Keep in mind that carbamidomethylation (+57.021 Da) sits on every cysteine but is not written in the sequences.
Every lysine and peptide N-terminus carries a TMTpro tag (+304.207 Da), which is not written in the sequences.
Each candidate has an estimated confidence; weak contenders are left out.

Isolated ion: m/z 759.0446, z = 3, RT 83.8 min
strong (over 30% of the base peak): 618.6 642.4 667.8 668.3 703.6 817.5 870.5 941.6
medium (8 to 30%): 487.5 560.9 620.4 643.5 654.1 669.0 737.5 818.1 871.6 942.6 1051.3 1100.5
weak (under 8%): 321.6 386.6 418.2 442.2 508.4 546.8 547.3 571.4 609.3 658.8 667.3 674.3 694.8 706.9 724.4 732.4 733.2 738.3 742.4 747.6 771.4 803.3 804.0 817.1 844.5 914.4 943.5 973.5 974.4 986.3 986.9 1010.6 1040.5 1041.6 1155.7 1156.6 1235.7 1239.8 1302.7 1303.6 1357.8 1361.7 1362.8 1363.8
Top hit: HEAESDFDVADLPQLER
How sure: 0.99
Monoisotopic mass: 2274.1089 Da | Precursor error: +1.4 ppm | Explained intensity: 68% | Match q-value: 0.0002 | Organism: Mus musculus | Precursor neutral mass: 2274.112 Da | Residues whose order the peaks leave open: A3-E4, S5-D6, D11-E16
Labelled peaks:
| m/z | ion |
|---|---|
| 618.6 | b8++ |
| 642.4 | y5 or b3 |
| 703.6 | b10++ |
| 667.8 | b9++ |
| 941.6 | y8 |
| 817.5 | y14++ or b12++ |
| 870.5 | y7 |
| 487.5 | b6++ |
| 942.6 | y8 isotope |
| 560.9 | b7++ |
| 871.6 | y7 isotope |
| 1051.3 | b16++ |
| 737.5 | y6-H2O |
| 1040.5 | y9 |
| 1155.7 | y10 |
| 973.5 | b6 |
| 1156.6 | y10 isotope |
| 771.4 | b4 |
| 609.3 | b8-H2O++ |
| 1302.7 | y11 |
| 442.2 | b1 |
| 571.4 | b2 |
| 1235.7 | b8 |
| 1303.6 | y11 isotope |
| 974.4 | b6 isotope |

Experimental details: Sample from Mus musculus. Experimental condition: material: retina; mixed conditions: nine mouse strains at 4, 12 and 18 months, both sexes, plus pooled carrier channel. Enzyme: trypsin. The peptide ions were fragmented by CID; the mass spectrometer was Orbitrap Eclipse. MS2 resolution: low (0.5 m/z tolerance).